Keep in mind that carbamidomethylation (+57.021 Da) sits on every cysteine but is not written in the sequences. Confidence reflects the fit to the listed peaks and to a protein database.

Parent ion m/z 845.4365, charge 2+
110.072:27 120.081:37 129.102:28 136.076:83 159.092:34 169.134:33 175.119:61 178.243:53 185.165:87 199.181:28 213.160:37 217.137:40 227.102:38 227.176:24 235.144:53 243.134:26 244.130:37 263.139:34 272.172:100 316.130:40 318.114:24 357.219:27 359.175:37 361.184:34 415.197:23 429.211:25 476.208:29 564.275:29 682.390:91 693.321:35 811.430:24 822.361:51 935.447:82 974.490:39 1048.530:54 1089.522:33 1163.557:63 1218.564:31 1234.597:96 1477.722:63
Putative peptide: LVSGVADILEEYEPR (almost certain, 99%)
Molecular formula: C75H120N18O26
Calculated monoisotopic mass: 1688.8621 Da
Matched intensity: 56%
Bonds covered: 10 of 14
Labelled peaks: 272.172 -> y2; 1234.597 -> y10; 185.165 -> a2; 136.076 -> imm. Y; 935.447 -> y7; 1163.557 -> y9; 1477.722 -> y13; 175.119 -> y1; 1048.530 -> y8; 822.361 -> y6; 227.102 -> EP internal; 213.160 -> b2; 244.130 -> VSG internal; 693.321 -> y5; 564.275 -> y4; 199.181 -> IL-CO internal; 243.134 -> LE internal; 227.176 -> IL internal

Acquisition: The biological source of the sample is Moorella thermoacetica ATCC 39073. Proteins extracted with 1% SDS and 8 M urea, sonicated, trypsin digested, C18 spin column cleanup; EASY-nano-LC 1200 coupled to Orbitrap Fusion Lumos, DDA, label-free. Recorded for this sample: strain: ATCC 39073. The proteins had been digested by trypsin. The fragmentation method was HCD, and the measurements were made on Orbitrap Fusion Lumos.